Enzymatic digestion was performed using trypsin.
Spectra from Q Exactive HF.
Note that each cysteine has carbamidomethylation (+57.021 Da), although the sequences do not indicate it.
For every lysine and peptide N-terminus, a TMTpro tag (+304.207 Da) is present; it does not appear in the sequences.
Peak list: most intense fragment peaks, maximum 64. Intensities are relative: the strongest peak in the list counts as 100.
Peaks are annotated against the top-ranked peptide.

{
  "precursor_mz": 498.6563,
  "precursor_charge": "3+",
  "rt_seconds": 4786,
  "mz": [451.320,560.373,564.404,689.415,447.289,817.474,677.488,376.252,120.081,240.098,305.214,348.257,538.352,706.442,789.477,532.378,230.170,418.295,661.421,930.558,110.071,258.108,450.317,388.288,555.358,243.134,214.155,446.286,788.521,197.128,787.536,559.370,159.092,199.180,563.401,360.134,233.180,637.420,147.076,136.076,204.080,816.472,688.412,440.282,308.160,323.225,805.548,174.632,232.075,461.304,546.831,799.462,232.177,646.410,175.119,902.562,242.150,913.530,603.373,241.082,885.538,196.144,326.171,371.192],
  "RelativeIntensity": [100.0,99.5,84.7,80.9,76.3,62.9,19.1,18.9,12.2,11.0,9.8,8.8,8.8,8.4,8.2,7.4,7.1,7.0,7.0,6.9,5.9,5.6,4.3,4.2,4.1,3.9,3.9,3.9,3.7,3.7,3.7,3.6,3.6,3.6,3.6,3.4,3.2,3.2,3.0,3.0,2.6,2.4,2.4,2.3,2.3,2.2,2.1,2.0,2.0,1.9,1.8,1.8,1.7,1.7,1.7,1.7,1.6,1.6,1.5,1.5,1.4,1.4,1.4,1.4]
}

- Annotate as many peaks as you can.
  y1 (451.320); y2 (564.404); y3 (677.488); y4 (805.548); b1 (376.252); b2 (447.289); b3 (560.373); b4 (689.415); b5 (817.474); b6 (930.558); y4-H2O (787.536); y4-NH3 (788.521); b5-H2O (799.462); b6-NH3 (913.530); a1 (348.257); a3 (532.378); a4 (661.421); a5 (789.477); a6 (902.562); int. QL-CO (214.155); int. EQ-H2O (240.098); int. QL (242.150); int. LE (243.134); int. EQ (258.108); int. LEQ (371.192); intact tag (305.214)

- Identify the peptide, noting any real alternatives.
  AALEQLLK, probability 0.99